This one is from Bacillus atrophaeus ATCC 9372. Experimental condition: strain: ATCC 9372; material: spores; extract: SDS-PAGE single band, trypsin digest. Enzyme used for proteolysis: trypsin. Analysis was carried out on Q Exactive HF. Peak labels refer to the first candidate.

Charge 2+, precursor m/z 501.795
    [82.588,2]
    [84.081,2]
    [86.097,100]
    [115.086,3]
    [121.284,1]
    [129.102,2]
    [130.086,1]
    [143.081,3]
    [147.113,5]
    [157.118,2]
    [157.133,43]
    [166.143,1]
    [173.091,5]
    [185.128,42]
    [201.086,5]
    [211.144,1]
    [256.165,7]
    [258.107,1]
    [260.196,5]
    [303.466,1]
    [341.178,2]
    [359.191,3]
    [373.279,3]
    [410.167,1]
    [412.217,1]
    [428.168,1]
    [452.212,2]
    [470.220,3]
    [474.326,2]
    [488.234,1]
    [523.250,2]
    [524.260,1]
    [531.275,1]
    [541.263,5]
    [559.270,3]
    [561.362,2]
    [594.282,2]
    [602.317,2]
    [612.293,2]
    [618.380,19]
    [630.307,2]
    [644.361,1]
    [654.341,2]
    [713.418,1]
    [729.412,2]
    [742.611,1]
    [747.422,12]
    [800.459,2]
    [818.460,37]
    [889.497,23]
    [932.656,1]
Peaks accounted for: {"147.113": "y1", "260.196": "y2", "373.279": "y3", "474.326": "y4", "561.362": "y5", "618.380": "y6", "747.422": "y7", "818.460": "y8", "889.497": "y9", "185.128": "b2", "256.165": "b3", "630.307": "b7", "129.102": "y1-H2O", "130.086": "y1-NH3", "729.412": "y7-H2O", "612.293": "b7-H2O", "157.133": "a2", "602.317": "a7", "115.086": "int AA-CO", "143.081": "int AA", "173.091": "int AE-CO", "201.086": "int AE", "258.107": "int AEG", "359.191": "int GSTL", "84.081": "immonium K-NH3", "86.097": "immonium L/I"}
Best candidate: IAAEGSTLIK (prob. 0.99)
Modifications: none | Matched intensity: 88% | Cleavages seen: 9 of 9 | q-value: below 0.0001 | Protein: Elongation factor Ts (tsf, A0ABM5LWE4) | Residues: 55-64 | Protein's organism: Bacillus atrophaeus | Precursor neutral mass: 1001.575 Da